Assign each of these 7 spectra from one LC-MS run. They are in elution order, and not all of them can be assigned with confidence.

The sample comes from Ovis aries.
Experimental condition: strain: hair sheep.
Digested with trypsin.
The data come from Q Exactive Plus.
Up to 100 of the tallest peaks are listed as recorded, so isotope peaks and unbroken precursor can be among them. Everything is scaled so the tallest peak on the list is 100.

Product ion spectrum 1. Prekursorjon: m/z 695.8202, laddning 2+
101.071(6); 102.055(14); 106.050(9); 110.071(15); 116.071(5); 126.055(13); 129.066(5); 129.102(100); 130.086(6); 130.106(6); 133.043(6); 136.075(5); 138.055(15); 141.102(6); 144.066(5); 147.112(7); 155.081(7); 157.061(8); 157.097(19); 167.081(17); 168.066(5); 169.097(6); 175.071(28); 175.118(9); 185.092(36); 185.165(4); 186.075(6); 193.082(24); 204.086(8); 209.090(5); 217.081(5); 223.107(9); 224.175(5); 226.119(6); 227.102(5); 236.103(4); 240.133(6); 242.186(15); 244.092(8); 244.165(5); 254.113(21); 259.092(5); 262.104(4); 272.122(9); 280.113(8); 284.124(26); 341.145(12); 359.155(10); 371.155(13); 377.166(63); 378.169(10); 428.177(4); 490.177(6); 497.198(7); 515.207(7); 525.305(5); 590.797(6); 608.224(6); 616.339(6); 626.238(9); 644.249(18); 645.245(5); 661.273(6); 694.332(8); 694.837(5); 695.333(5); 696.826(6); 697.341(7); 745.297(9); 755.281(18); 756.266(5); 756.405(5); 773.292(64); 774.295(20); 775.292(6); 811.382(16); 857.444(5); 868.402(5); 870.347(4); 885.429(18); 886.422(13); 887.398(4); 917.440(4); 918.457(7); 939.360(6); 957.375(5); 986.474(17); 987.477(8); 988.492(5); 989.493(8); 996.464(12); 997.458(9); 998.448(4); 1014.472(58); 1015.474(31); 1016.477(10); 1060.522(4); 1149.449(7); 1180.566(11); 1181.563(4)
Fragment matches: 102.06 E immonium, 106.05 y1, 175.07 y2-18, 193.08 y2, 224.18 b2-18, 242.19 b2, 254.11 PSS-18 internal, 262.10 y3-18, 272.12 PSS internal, 280.11 y3, 284.12 PGE internal, 359.16 y4-18, 371.16 PGES internal, 377.17 y4, 378.17 y4 M+1, 428.18 PGESG internal, 515.21 PGESGS internal, 525.31 b5, 868.40 b9-17, 885.43 b9, 986.47 a10, 987.48 a10 M+1, 996.46 b10-18, 997.46 b10-18 M+1, 1014.47 b10, 1015.47 b10 M+1, 1016.48 b10 M+2, 1149.45 y12
Candidates, best first:
  KLPGESGSEEPSSS, 99%
Modifications: none; Formula: C56H91N15O26; Bonds covered: 7 of 13; Order taken from the database: K1-L2, P3-E5, S6-E9

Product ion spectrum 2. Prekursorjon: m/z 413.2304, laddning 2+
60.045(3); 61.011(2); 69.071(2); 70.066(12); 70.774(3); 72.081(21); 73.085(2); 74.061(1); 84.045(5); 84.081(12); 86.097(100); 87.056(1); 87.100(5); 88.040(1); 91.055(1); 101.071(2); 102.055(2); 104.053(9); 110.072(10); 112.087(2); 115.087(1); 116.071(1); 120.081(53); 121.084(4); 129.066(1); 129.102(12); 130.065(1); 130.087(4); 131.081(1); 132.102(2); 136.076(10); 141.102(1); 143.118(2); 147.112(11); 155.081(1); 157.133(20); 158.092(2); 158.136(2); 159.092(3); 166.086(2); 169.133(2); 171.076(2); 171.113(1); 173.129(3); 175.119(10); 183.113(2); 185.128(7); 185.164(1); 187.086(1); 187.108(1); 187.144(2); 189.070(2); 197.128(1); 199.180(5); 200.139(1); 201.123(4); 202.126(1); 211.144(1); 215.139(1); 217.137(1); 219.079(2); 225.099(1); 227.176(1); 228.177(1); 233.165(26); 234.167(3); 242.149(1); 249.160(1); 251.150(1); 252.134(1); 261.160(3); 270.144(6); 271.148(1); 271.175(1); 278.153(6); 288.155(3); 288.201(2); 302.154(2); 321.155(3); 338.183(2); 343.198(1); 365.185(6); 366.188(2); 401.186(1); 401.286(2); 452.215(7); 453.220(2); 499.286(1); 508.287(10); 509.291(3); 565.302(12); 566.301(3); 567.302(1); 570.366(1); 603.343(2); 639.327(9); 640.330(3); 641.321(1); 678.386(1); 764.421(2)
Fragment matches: 60.05 S immonium, 84.08 K-17 immonium, 86.10 L/I immonium, 87.10 L/I immonium M+1, 104.05 M immonium, 120.08 F immonium, 121.08 F immonium M+1, 129.10 y1-18, 130.09 y1-17, 147.11 y1, 173.13 LS-28 internal, 183.11 LS-18 internal, 199.18 IL-28 internal, 201.12 LS internal, 202.13 LS internal M+1, 219.08 SM internal, 227.18 IL internal, 233.17 a2, 234.17 a2 M+1, 261.16 b2, 270.14 LSS-18 internal, 271.15 LSS-18 internal M+1, 278.15 y2, 288.16 LSS internal, 365.19 y3, 366.19 y3 M+1, 452.22 y4, 453.22 y4 M+1, 565.30 y5, 566.30 y5 M+1, 567.30 y5 M+2, 678.39 y6
Candidates, best first:
  FILSSMK, 95%
Modifications: none; Formula: C38H64N8O10S; Bonds covered: 6 of 6; Order taken from the database: none

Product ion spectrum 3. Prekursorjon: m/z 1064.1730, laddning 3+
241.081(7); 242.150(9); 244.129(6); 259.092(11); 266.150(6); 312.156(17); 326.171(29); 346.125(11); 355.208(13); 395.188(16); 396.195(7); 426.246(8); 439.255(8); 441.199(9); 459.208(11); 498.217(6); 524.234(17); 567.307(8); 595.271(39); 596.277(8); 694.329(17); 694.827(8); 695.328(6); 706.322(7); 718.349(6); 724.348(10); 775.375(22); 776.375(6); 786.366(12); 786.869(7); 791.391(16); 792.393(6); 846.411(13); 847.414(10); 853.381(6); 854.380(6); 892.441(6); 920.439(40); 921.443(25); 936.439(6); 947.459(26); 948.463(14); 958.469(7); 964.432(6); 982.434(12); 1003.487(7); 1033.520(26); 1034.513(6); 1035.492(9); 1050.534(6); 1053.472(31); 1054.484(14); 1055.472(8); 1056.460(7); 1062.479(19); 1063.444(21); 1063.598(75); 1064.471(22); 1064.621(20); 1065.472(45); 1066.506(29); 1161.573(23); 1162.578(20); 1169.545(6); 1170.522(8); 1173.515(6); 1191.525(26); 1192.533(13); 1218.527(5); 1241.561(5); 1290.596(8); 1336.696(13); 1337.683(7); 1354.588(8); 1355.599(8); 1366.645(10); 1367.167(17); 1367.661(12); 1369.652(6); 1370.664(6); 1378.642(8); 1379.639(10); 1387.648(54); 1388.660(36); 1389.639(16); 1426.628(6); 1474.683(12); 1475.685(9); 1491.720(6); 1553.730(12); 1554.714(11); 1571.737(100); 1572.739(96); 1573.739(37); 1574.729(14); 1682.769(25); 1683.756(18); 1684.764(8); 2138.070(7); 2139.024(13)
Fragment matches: 241.08 EE-18 internal, 242.15 IQ internal, 259.09 EE internal, 266.15 PPA internal, 312.16 b3-18, 326.17 PVE internal, 346.13 SEE internal, 355.21 y3, 426.25 y4, 439.26 PVEI internal, 441.20 b4-18, 459.21 b4, 498.22 PAEEA internal, 524.23 PPAEE internal, 595.27 PPAEEA internal, 596.28 PPAEEA internal M+1, 694.33 y13^2, 694.83 y13^2 M+1, 695.33 y13^2 M+2, 718.35 y6, 724.35 b7, 775.38 y7, 776.38 y7 M+1, 786.37 y15^2, 786.87 y15^2 M+1, 846.41 y8, 847.41 y8 M+1, 853.38 b8, 854.38 b8 M+1, 947.46 y9, 948.46 y9 M+1, 964.43 b9-18, 982.43 b9, 1053.47 b10, 1054.48 b10 M+1, 1062.48 y10, 1169.55 y22^2, 1173.52 y11-18, 1191.53 y11, 1192.53 y11 M+1, 1290.60 y12, 1366.65 y26^2, 1369.65 y13-18, 1370.66 y13-18 M+1, 1378.64 b13, 1379.64 b13 M+1, 1387.65 y13, 1388.66 y13 M+1, 1474.68 y14, 1475.69 y14 M+1, 1491.72 b14, 1553.73 y15-18, 1554.71 y15-17, 1571.74 y15, 1572.74 y15 M+1, 1573.74 y15 M+2, 1574.73 y15 M+3, 1682.77 y16-17, 2138.07 y20
Candidates, best first:
  LSEEPPAEEAPVEIQPSPVEDTAGYEAHAK, 99%
Modifications: none; Formula: C139H212N34O52; Bonds covered: 19 of 29; Protein's organism: Ovis aries; Order taken from the database: L1-E4, P5-A7, P11-E13, Y25-E26, H28-K30

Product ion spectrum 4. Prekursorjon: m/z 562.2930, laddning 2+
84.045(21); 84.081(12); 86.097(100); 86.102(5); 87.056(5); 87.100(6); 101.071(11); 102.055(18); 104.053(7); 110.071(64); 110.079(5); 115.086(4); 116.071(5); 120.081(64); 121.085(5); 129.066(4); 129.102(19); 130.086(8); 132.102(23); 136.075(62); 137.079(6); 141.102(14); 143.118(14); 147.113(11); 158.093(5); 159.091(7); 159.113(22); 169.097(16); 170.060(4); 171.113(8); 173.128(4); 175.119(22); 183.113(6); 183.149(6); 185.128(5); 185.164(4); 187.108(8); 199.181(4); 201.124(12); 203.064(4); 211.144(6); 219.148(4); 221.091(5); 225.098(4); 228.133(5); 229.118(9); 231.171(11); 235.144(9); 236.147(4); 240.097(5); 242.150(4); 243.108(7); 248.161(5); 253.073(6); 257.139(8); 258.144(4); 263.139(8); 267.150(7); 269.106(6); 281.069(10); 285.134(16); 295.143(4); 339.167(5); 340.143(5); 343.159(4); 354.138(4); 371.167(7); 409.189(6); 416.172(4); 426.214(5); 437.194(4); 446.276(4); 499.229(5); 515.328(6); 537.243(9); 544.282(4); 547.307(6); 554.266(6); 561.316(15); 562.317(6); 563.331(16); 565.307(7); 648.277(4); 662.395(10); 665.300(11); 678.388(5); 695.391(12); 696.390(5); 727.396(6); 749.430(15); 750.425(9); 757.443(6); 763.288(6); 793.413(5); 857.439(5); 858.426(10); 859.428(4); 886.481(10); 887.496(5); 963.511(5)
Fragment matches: 84.05 E-18 immonium, 86.10 L/I immonium, 87.06 N immonium, 87.10 L/I immonium M+1, 101.07 Q immonium, 102.06 E immonium, 120.08 F immonium, 121.09 F immonium M+1, 132.10 y1, 231.17 y2, 267.15 a2, 295.14 b2, 371.17 NQQ internal, 409.19 b3, 537.24 b4, 648.28 b5-17, 665.30 b5
Candidates, best first:
  FFNQQVEVL, 65%

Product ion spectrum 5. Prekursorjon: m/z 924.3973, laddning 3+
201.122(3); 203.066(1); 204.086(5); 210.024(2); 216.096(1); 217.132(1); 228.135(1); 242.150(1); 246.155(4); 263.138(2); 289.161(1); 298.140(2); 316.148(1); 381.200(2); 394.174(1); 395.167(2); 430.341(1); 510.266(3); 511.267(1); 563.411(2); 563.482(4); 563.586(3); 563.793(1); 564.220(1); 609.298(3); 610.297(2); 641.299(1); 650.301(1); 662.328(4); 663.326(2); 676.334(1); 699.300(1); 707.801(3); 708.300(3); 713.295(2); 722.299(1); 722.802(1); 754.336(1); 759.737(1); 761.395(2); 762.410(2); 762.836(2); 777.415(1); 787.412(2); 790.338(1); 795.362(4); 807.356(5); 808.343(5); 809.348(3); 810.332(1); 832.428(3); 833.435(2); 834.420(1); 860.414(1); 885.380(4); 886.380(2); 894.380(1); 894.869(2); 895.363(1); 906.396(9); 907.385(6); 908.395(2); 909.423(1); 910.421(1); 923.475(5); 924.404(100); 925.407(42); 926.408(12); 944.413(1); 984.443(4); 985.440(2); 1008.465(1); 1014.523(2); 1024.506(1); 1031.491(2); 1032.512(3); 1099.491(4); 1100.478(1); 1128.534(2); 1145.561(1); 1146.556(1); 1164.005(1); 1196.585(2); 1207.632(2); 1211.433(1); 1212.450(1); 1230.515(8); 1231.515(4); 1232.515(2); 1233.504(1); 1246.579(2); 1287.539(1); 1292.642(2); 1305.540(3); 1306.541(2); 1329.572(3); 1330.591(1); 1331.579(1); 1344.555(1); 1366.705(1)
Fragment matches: 203.07 b2, 298.14 b3-18, 316.15 b3, 510.27 y4, 511.27 y4 M+1, 713.30 b12-17^2, 754.34 y6, 762.84 b13-17^2, 885.38 y7, 886.38 y7 M+1, 894.38 b15^2, 984.44 y8, 985.44 y8 M+1, 1099.49 y9, 1230.52 y10, 1231.52 y10 M+1, 1232.52 y10 M+2, 1287.54 b11-18, 1305.54 b11, 1306.54 b11 M+1, 1329.57 y11
Candidates, best first:
  DSLMENDREQSHVMDVMEDSFTR, 99%
Modifications: none; Formula: C111H175N33O44S3; Bonds covered: 10 of 22; Order taken from the database: D1-S2, M4-S11, E18-D19, S20-R23

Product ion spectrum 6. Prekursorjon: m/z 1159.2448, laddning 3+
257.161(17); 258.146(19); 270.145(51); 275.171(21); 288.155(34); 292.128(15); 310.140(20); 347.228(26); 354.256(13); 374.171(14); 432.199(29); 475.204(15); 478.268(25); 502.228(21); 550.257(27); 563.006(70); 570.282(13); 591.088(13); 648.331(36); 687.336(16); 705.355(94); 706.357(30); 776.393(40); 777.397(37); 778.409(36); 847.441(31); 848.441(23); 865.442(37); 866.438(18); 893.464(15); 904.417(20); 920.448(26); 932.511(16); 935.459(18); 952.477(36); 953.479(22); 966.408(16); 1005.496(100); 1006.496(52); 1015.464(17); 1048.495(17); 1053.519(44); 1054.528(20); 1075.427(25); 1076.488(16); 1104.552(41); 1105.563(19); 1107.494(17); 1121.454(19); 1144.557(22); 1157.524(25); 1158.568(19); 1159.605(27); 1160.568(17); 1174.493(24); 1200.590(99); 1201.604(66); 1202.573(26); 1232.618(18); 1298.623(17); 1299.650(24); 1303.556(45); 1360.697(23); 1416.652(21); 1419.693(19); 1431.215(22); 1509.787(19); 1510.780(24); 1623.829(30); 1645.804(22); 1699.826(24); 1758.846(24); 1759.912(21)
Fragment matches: 257.16 y2-18, 258.15 y2-17, 270.15 b3-18, 275.17 y2, 288.16 b3, 374.17 PFE internal, 502.23 PFEQ internal, 550.26 PDSHL internal, 648.33 y5, 687.34 y6-18, 705.36 y6, 706.36 y6 M+1, 776.39 y7, 777.40 y7 M+1, 847.44 y8, 848.44 y8 M+1, 935.46 b16-17^2, 966.41 b8-17, 1005.50 y10, 1006.50 y10 M+1, 1104.55 y11, 1105.56 y11 M+1, 1232.62 y12, 1360.70 y13, 1645.80 b14, 1699.83 y16-17, 1758.85 b15
Candidates, best first:
  SSIFYQQELPDSHLIQEVQQVSAAAGPFEQK selected as M+1, 90%
Modifications: none; Formula: C155H236N40O51; Bonds covered: 12 of 30; Order taken from the database: S1-I3, F4-L14, Q16-V18, S22-A23, P27-E29, Q30-K31

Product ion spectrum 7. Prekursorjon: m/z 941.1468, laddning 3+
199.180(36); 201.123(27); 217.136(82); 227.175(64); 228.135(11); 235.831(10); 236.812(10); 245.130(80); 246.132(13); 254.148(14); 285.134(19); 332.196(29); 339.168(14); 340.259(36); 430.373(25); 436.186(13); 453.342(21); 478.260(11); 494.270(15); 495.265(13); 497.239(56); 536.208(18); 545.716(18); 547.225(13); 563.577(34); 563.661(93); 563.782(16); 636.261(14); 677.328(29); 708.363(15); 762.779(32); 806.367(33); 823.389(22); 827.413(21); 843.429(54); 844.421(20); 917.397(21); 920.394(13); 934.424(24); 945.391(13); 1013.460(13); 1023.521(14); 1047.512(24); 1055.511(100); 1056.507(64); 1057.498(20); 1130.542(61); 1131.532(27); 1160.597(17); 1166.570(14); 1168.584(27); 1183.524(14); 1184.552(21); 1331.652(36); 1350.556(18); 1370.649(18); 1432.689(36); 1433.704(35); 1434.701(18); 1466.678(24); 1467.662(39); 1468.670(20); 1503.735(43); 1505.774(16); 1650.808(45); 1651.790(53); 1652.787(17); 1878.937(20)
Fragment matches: 217.14 a2, 245.13 b2, 246.13 b2 M+1, 332.20 IFA internal, 843.43 y6, 1055.51 y8, 1056.51 y8 M+1, 1168.58 y9, 1331.65 y10, 1432.69 y11, 1433.70 y11 M+1, 1434.70 y11 M+2, 1503.74 y12, 1650.81 y13
Candidates, best first:
  LMVTGPTATANIFATYLPDHMTLWR selected as M+1, 90%
Modifications: none; Formula: C129H198N32O35S2; Bonds covered: 8 of 24; Order taken from the database: L1-M2, V3-I12, P18-D19, H20-R25